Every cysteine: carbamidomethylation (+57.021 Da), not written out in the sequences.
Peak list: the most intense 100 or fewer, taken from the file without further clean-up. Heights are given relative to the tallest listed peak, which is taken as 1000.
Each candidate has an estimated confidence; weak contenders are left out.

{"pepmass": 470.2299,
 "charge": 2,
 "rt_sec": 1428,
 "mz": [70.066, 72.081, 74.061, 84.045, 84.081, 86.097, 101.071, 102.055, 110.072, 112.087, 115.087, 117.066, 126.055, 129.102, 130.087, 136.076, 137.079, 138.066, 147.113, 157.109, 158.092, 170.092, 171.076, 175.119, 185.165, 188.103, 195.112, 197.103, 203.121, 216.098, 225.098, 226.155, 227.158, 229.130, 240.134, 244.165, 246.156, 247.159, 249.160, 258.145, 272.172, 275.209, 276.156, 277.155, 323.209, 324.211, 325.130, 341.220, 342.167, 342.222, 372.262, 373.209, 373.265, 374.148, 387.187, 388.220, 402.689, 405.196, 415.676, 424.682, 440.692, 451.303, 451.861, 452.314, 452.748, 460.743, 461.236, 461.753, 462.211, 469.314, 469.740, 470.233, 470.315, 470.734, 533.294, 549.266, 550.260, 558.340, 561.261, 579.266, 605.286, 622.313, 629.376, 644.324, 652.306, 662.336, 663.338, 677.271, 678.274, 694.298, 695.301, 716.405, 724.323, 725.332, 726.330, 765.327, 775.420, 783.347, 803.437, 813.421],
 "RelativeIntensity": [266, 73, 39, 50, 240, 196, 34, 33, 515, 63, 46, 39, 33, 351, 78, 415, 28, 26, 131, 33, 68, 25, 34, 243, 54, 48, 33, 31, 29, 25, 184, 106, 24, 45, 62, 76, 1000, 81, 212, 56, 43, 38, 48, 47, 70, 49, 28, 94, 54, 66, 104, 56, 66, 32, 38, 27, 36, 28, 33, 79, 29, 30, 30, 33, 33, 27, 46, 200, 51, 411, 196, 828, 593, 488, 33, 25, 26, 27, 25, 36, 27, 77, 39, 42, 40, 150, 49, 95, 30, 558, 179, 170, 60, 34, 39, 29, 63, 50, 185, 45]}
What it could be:
* RMYQDAR (confidence 0.98)
PTMs: none
Precursor mass error: +6.4 ppm
Intensity explained: 27%
Protein match: Serine/threonine-protein kinase RIO1 (RIOK1, Q9BRS2)
Protein's organism: Homo sapiens
Annotated peaks: imm Q-NH3 (84.05), imm Q (101.07), imm R-NH3 (112.09), imm Y (136.08), imm Y 13C (137.08), y1-H2O (157.11), y1-NH3 (158.09), y1 (175.12), y2-NH3 (229.13), y2 (246.16), y2 13C (247.16), b4-H2O (561.26), b4 (579.27), y5 (652.31), b5-NH3 (677.27), b5-NH3 13C (678.27), b5 (694.30), b5 13C (695.30), b6 (765.33), y6 (783.35)

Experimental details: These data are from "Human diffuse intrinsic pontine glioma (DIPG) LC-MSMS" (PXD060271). Organism(s): Homo sapiens. The enzyme used for digestion was trypsin. The instrument in this experiment was Q Exactive HF; ions were fragmented by HCD.